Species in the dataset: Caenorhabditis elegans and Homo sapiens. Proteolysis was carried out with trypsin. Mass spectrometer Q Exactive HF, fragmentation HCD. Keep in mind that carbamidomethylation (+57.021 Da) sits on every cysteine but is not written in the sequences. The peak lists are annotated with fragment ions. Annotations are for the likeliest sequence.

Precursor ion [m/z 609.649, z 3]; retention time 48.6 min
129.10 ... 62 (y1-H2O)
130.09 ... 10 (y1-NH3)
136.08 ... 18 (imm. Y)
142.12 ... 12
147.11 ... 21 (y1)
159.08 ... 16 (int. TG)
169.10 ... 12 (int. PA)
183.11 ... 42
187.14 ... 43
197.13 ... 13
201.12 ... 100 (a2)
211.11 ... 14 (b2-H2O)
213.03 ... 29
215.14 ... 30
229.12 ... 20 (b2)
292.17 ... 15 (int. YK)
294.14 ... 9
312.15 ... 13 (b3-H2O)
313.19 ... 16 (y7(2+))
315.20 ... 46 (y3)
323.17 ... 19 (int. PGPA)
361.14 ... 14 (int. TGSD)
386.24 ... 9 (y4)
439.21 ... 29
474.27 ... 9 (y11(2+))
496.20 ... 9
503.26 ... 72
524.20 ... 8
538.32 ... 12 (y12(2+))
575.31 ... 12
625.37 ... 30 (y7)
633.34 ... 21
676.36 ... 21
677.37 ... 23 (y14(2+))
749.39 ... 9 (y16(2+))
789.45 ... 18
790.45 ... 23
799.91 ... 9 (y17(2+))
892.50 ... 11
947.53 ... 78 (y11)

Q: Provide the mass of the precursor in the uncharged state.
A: 1825.925 Da = 3 × (m/z − 1.00728).

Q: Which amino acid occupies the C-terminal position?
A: That is lysine (K).

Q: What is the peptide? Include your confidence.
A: EVTGSDYKPGPAPAAAPAK (high)

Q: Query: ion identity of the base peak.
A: The peak at m/z 201.12 is the ion a2, which here means the first 2 residues (EV), charge 1+, minus CO.

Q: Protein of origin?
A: glutamate--tRNA ligase (ears-1, Q23315, Caenorhabditis elegans), residues 985 to 1003.

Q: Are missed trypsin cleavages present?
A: None were missed.

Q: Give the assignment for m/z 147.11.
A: The signal at m/z 147.11 is annotated y1: the last residue (K), charge 1+.